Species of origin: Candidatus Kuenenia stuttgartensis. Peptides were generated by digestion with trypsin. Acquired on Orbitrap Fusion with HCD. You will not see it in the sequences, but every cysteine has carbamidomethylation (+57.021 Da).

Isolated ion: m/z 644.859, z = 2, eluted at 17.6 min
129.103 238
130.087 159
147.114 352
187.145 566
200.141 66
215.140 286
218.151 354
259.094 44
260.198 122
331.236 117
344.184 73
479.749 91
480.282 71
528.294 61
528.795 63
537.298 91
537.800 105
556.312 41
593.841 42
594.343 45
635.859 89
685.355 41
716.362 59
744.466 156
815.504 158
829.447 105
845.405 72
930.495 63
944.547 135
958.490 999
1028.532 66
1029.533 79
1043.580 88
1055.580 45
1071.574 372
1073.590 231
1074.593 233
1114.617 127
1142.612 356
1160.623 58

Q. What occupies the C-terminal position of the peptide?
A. Lysine (K)

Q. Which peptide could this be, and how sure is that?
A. ITDRETLEIAK [99%]

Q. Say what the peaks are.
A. 129.103 -> y1-H2O; 130.087 -> y1-NH3; 147.114 -> y1; 187.145 -> a2; 200.141 -> y2-H2O; 215.140 -> b2; 218.151 -> y2; 331.236 -> y3; 479.749 -> b8 2+; 480.282 -> y8 2+; 528.795 -> y9-H2O 2+; 537.800 -> y9 2+; 635.859 -> p-H2O 2+; 716.362 -> b6; 829.447 -> b7; 930.495 -> a8; 958.490 -> b8; 1043.580 -> a9; 1071.574 -> b9; 1074.593 -> y9; 1114.617 -> a10; 1142.612 -> b10
Likely also present: TLEEAGAKVEIK (2+, m/z 644.36): 260.198 -> y2; 344.184 -> b3; 744.466 -> y7; 815.504 -> y8; 944.547 -> y9; 1028.532 -> b10; 1073.590 -> y10